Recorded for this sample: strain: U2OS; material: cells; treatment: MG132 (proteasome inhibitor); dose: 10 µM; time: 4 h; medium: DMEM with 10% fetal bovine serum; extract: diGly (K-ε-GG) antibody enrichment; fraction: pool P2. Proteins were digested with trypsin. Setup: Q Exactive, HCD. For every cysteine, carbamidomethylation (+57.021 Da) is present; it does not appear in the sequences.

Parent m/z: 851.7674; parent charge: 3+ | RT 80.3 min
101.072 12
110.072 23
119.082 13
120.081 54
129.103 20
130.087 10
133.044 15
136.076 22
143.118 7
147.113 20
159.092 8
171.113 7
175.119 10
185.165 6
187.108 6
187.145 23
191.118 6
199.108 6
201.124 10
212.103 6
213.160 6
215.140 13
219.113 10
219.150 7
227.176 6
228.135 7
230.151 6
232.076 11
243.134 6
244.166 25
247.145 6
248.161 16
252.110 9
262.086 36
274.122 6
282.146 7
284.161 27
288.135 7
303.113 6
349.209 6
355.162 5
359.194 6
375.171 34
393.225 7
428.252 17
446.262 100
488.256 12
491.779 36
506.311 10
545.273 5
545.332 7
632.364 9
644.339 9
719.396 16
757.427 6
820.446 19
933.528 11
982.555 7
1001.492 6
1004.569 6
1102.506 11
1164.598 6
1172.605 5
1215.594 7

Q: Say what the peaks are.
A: a(2) = 101.072, immonium F = 120.081, y(1)-18 = 129.103, y(1)-17 = 130.087, immonium C(cam) = 133.044, y(1) = 147.113, y(2)-18 = 230.151, y(2) = 248.161, SVP internal = 284.161, ACA internal = 303.113, y(3) = 349.209, y(4)-18 = 428.252, y(4) = 446.262, b(5) = 545.273, y(5) = 545.332, y(6) = 632.364, b(6) = 644.339, y(7) = 719.396, b(7) = 757.427, y(8) = 820.446, y(9) = 933.528, b(9) = 1001.492, y(10) = 1004.569, y(11) = 1164.598

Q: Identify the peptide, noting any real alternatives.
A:
* AGSSK[+114.0429]VIEDVAFACALTSSVPTTK (very high)

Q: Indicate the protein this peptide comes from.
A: Helicase-like transcription factor (HLTF, Q14527), residues 429 to 452.

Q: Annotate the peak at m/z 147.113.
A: m/z 147.113 represents y(1), namely the last residue (K), charge 1+.

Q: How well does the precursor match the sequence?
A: Calculated m/z: 851.7670; error: +0.5 ppm.